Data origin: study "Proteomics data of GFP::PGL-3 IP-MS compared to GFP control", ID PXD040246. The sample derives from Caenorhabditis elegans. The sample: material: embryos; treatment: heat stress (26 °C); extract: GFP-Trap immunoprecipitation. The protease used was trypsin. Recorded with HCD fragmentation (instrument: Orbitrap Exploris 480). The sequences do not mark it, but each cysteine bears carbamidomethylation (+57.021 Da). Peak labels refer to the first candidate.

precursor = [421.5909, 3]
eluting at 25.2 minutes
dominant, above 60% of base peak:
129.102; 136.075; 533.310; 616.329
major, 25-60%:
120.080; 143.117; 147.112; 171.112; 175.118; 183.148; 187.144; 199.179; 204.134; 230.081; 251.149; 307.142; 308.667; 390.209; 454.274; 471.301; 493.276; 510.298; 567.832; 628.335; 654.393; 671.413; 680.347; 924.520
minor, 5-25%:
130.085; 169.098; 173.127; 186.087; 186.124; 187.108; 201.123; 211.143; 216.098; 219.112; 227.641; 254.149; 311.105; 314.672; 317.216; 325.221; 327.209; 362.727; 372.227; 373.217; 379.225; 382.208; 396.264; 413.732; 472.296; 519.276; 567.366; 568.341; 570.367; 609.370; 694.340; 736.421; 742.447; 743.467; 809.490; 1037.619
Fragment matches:
147.112 → y1
204.134 → y2
317.216 → y3
454.274 → y4
227.641 → y4^2
567.366 → y5
654.393 → y6
924.520 → y9
1037.619 → y10
567.832 → y11^2
396.264 → b4
510.298 → b5
609.370 → b6
809.490 → b8
129.102 → y1-18
130.085 → y1-17
186.124 → y2-18
187.108 → y2-17
736.421 → y7-17
493.276 → b5-17
382.208 → int(PIGN)
Proposed peptide: KPIGNVSLHIGK - high
Explained intensity: 29%
From protein: SH2 domain-containing protein (rde-2, Q19672)
Measured neutral mass: 1261.751 Da